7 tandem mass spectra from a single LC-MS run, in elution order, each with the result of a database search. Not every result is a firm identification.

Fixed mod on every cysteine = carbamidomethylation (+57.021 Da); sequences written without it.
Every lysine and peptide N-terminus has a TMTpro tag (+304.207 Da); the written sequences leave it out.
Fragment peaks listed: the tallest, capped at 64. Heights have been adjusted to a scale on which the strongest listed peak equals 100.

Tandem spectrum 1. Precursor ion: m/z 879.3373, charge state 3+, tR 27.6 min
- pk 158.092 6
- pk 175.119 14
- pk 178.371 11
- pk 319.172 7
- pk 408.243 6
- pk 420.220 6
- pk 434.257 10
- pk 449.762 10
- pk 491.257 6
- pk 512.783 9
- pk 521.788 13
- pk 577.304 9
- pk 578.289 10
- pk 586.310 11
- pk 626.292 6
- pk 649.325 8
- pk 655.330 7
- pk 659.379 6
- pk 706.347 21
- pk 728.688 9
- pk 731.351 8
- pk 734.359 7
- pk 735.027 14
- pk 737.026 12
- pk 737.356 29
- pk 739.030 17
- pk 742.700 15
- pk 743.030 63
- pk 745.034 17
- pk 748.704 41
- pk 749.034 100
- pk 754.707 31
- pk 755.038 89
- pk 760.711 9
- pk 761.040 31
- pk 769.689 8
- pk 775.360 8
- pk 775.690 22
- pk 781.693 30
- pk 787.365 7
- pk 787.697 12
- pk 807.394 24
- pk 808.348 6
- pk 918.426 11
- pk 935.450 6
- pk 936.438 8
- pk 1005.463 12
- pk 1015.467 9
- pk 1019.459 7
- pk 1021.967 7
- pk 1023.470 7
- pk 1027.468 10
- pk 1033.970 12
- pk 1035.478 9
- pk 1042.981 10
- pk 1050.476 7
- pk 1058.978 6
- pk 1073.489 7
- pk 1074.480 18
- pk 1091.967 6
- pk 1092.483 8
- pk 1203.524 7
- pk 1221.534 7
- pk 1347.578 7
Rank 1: ERS[Phospho]RTGS[Phospho]ES[Phospho]S[Phospho]QTGASATSGR (very low) or ERS[Phospho]RT[Phospho]GS[Phospho]ESS[Phospho]QTGASATSGR (very low) or ERS[Phospho]RT[Phospho]GSES[Phospho]S[Phospho]QTGASATSGR (very low) or ERS[Phospho]RT[Phospho]GS[Phospho]ES[Phospho]SQTGASATSGR (very low)
The fragments leave the site open.
Annotated peaks, taking the likeliest candidate: 158.092 -> y1-NH3; 175.119 -> y1; 319.172 -> y3; 408.243 -> b4-H3PO4(2+); 420.220 -> y4; 434.257 -> b1; 491.257 -> y5; 578.289 -> y6; 649.325 -> y7; 659.379 -> b3-H3PO4; 706.347 -> y8; 807.394 -> y9; 918.426 -> y10-NH3; 935.450 -> y10

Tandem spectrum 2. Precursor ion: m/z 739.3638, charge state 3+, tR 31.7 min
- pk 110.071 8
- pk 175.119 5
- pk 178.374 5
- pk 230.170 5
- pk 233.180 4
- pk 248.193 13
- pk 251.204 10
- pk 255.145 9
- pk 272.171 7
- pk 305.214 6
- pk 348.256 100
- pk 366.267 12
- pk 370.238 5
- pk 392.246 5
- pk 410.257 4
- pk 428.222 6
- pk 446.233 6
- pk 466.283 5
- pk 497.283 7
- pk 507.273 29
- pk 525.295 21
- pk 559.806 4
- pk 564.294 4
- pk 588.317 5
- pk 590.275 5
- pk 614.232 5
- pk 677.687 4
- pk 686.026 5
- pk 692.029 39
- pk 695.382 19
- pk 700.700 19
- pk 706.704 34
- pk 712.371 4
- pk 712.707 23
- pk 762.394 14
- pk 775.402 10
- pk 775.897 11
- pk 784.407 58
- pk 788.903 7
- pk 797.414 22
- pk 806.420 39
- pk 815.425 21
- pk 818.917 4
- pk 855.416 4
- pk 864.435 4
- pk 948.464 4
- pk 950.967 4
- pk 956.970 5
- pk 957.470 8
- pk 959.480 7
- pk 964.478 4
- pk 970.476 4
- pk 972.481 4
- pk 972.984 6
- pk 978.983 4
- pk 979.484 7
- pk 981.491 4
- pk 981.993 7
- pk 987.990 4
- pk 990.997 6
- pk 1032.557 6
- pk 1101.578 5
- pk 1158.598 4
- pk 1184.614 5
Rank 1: SN[Deamidated]GPT[Phospho]HTSPTRPTPQPR (moderate)
Annotated peaks: 110.071 -> imm H; 175.119 -> y1; 255.145 -> y2-NH3; 272.171 -> y2; 305.214 -> cleaved tag; 392.246 -> b1; 497.283 -> y4; 507.273 -> b2; 525.295 -> y9(2+); 559.806 -> y10-H2O(2+); 564.294 -> b3; 695.382 -> y6; 706.704 -> prec-H3PO4(3+); 712.371 -> b11-H3PO4(2+); 806.420 -> y15-H3PO4(2+); 855.416 -> y15(2+); 1032.557 -> y9-NH3

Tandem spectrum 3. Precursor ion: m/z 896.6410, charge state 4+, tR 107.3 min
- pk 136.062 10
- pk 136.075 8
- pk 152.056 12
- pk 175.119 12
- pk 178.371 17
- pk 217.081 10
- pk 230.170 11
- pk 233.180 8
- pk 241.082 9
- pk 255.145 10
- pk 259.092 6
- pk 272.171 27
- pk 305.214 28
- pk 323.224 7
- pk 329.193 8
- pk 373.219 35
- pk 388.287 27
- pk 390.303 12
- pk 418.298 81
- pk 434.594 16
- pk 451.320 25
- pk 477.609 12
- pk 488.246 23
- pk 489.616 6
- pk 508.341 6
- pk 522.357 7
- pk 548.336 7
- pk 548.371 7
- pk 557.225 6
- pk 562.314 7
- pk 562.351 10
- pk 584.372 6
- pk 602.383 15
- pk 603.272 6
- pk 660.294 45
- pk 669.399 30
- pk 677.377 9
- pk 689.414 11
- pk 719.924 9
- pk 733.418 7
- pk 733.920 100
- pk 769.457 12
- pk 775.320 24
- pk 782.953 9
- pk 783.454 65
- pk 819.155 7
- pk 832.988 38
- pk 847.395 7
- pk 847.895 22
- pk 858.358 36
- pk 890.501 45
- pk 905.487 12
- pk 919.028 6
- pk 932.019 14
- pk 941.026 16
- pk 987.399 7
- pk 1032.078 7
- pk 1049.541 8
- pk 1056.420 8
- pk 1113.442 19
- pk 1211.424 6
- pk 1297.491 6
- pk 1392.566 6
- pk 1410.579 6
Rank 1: LPSSTDKEVVDTLS[Phospho]NGS[Phospho]ET[Phospho]DGDDTPR (moderate) or LPSSTDKEVVDT[Phospho]LSNGS[Phospho]ET[Phospho]DGDDTPR (very low)
The fragments leave the site open.
Annotated peaks, taking the likeliest candidate: 175.119 -> y1; 217.081 -> TD internal; 255.145 -> y2-NH3; 272.171 -> y2; 305.214 -> cleaved tag; 373.219 -> y3; 390.303 -> a1; 418.298 -> b1; 488.246 -> y4; 548.336 -> DK internal; 562.351 -> KE internal; 584.372 -> b3-H2O; 602.383 -> b3; 603.272 -> y5; 660.294 -> y6; 669.399 -> b7(2+); 677.377 -> DKE internal; 689.414 -> b4; 733.920 -> b8(2+); 775.320 -> y7; 783.454 -> b9(2+); 832.988 -> b10(2+); 858.358 -> y8-H3PO4; 890.501 -> b11(2+); 905.487 -> b6; 932.019 -> b12-H2O(2+); 941.026 -> b12(2+); 987.399 -> y9-H3PO4; 1032.078 -> b14-H3PO4(2+); 1211.424 -> y11-H3PO4

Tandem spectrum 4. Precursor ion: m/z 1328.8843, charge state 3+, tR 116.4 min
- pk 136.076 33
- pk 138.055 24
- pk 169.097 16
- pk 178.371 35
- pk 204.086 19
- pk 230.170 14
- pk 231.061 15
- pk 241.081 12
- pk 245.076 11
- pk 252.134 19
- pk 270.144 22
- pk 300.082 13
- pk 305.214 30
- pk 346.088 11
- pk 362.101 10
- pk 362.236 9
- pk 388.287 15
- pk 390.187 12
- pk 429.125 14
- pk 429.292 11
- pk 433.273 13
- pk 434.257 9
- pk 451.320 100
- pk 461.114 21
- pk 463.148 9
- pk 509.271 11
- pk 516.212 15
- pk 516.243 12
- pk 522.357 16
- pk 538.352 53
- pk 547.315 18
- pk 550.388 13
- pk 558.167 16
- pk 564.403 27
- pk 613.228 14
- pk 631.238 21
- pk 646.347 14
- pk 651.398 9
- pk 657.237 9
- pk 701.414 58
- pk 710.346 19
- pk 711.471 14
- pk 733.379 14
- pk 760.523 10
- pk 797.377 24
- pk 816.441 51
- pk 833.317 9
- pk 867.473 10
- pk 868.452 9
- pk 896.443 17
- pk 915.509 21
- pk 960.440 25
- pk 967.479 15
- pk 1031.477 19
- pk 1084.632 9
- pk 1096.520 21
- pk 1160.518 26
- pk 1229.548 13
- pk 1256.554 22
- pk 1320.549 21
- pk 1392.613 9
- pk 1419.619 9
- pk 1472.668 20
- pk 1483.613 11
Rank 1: GM[Oxidation]SNSYAECYPATMDDMAVDS[Phospho]DEEVDYSK (high) or GM[Oxidation]SNSYAECYPAT[Phospho]MDDMAVDSDEEVDYSK (very low)
The fragments leave the site open.
Annotated peaks, taking the likeliest candidate: 136.076 -> imm Y; 169.097 -> PA internal; 231.061 -> DD internal; 245.076 -> DE internal; 252.134 -> PAT-H2O internal; 270.144 -> PAT internal; 305.214 -> cleaved tag; 362.101 -> MDD internal; 362.236 -> b1; 451.320 -> y1; 463.148 -> TMDD internal; 509.271 -> b2; 516.212 -> PATMD internal; 538.352 -> y2; 631.238 -> PATMDD internal; 646.347 -> b4-CH4SO; 701.414 -> y3; 710.346 -> b4; 733.379 -> b5-CH4SO; 797.377 -> b5; 816.441 -> y4; 896.443 -> b6-CH4SO; 915.509 -> y5; 960.440 -> b6; 967.479 -> b7-CH4SO; 1031.477 -> b7; 1096.520 -> b8-CH4SO; 1160.518 -> b8; 1256.554 -> b9-CH4SO; 1320.549 -> b9; 1419.619 -> b10-CH4SO; 1472.668 -> y10-H3PO4; 1483.613 -> b10

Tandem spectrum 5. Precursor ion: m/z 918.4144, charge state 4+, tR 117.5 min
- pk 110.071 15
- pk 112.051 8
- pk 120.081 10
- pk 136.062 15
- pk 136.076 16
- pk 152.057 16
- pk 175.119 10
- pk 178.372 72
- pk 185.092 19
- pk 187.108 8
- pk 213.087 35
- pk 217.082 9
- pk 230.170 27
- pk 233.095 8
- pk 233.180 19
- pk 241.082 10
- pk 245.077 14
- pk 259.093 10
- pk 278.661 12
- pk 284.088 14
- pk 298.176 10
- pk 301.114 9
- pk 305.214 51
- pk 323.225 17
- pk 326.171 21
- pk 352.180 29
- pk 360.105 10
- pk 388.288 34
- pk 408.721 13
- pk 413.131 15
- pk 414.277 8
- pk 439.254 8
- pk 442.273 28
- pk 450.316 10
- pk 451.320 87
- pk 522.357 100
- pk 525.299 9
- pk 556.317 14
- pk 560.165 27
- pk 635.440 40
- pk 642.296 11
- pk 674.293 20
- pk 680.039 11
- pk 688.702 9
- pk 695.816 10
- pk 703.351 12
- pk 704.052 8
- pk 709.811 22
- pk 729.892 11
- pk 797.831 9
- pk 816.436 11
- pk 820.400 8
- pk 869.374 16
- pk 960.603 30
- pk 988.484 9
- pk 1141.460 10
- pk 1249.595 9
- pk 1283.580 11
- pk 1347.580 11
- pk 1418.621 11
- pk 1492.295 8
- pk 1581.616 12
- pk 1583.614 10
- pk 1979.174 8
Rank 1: HNM[Oxidation]IGDDEDAYS[Phospho]DSEGNEVMTPDILAK (low) or HNM[Oxidation]IGDDEDAYSDS[Phospho]EGNEVMTPDILAK (low) or HNM[Oxidation]IGDDEDAYSDSEGNEVMT[Phospho]PDILAK (very low)
The fragments leave the site open.
Annotated peaks, taking the likeliest candidate: 110.071 -> imm H; 136.076 -> imm Y; 185.092 -> PD-CO internal; 213.087 -> PD internal; 217.082 -> SE internal; 233.095 -> MT internal; 245.077 -> DE internal; 278.661 -> b2(2+); 301.114 -> EGN internal; 305.214 -> cleaved tag; 326.171 -> PDI internal; 352.180 -> b3(2+); 360.105 -> DDE internal; 408.721 -> b4(2+); 414.277 -> a1; 439.254 -> PDIL internal; 442.273 -> b1; 451.320 -> y1; 522.357 -> y2; 556.317 -> b2; 635.440 -> y3; 674.293 -> b9(2+); 703.351 -> b3; 709.811 -> b10(2+); 816.436 -> b4; 960.603 -> y6; 988.484 -> b6; 1141.460 -> b18-H3PO4(2+); 1283.580 -> b9-CH4SO; 1347.580 -> b9; 1418.621 -> b10

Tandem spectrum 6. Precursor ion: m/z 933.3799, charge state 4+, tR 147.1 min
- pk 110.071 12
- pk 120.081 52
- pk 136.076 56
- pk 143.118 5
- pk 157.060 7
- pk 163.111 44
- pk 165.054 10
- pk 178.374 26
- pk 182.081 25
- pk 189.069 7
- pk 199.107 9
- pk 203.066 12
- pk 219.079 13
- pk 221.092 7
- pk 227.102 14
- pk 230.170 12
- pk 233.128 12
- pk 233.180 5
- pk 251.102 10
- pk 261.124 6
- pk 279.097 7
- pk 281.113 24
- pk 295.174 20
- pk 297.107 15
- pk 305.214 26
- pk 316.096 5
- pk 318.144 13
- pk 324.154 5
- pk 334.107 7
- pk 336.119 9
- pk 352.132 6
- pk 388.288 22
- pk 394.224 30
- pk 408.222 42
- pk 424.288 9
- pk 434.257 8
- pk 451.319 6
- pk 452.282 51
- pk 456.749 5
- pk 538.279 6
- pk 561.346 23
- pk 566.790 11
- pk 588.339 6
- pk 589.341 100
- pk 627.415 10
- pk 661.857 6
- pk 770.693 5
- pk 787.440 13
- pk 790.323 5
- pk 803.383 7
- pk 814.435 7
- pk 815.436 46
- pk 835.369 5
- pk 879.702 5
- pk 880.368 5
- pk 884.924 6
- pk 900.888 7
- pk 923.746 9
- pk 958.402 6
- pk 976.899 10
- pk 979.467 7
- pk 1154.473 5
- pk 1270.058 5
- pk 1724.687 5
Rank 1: FHPEPYGLEDDQRS[Phospho]MGYDDLDYGMMSDY (high)
Annotated peaks: 110.071 -> imm H; 120.081 -> imm F; 136.076 -> imm Y; 182.081 -> y1; 189.069 -> MG internal; 199.107 -> PE-CO internal; 203.066 -> SD internal; 219.079 -> MS internal; 221.092 -> YG internal; 227.102 -> PE internal; 233.128 -> PY-CO internal; 261.124 -> PY internal; 279.097 -> y2-H2O; 295.174 -> b2(2+); 297.107 -> y2; 305.214 -> cleaved tag; 316.096 -> MSD-H2O internal; 318.144 -> PYG internal; 324.154 -> PEP internal; 334.107 -> MSD internal; 336.119 -> GYD internal; 352.132 -> MGY internal; 408.222 -> b4(2+); 424.288 -> a1; 452.282 -> b1; 456.749 -> b5(2+); 538.279 -> b6(2+); 561.346 -> a2; 566.790 -> b7(2+); 589.341 -> b2; 787.440 -> a4; 815.436 -> b4; 879.702 -> b19(3+); 979.467 -> b14-H3PO4(2+); 1270.058 -> b19-H3PO4(2+)

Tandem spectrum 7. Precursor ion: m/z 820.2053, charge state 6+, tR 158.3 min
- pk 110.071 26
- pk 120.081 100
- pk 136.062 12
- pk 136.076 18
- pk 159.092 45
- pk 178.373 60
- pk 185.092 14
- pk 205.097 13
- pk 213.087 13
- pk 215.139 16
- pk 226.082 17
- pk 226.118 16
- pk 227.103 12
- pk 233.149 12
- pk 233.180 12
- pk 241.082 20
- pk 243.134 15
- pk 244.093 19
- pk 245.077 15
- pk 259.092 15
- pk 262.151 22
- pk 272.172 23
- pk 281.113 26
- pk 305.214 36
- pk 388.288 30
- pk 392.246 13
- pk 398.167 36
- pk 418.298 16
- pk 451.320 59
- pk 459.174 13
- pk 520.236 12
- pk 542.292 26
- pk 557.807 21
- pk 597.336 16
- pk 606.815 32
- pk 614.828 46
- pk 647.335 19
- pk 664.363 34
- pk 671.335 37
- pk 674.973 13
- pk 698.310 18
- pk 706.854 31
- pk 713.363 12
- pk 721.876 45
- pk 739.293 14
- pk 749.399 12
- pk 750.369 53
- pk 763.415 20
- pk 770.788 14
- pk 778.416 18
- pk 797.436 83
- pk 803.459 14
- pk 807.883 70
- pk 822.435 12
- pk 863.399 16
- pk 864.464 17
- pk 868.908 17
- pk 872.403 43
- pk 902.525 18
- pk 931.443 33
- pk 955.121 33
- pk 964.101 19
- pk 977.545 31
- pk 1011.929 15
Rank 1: SLEETLHNVDLS[Phospho]S[Phospho]DDELPRDEEALEDSAEEKMEESR picked at isotope +1 (moderate) or SLEETLHNVDLSS[Phospho]DDELPRDEEALEDS[Phospho]AEEKMEESR picked at isotope +1 (very low) or SLEETLHNVDLS[Phospho]SDDELPRDEEALEDS[Phospho]AEEKMEESR picked at isotope +1 (very low)
The fragments leave the site open.
Annotated peaks, taking the likeliest candidate: 110.071 -> imm H; 262.151 -> y2; 305.214 -> cleaved tag; 392.246 -> b1; 520.236 -> y4; 542.292 -> y6(2+); 557.807 -> b7(2+); 606.815 -> y7(2+); 614.828 -> b8(2+); 664.363 -> b9(2+); 671.335 -> y8(2+); 698.310 -> PRDEEA internal; 706.854 -> y9(2+); 713.363 -> b10-NH3(2+); 721.876 -> b10(2+); 750.369 -> y10(2+); 763.415 -> b4; 778.416 -> b11(2+); 807.883 -> y11(2+); 822.435 -> EEKM internal; 863.399 -> y12-H2O(2+); 864.464 -> b5; 872.403 -> y12(2+); 977.545 -> b6

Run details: Biological source: Mus musculus. Conditions of this sample: material: pancreas tissue; extract: phosphopeptide enrichment (Fe-NTA). Enzyme used for proteolysis: trypsin. Instrument: Orbitrap Fusion Lumos, HCD.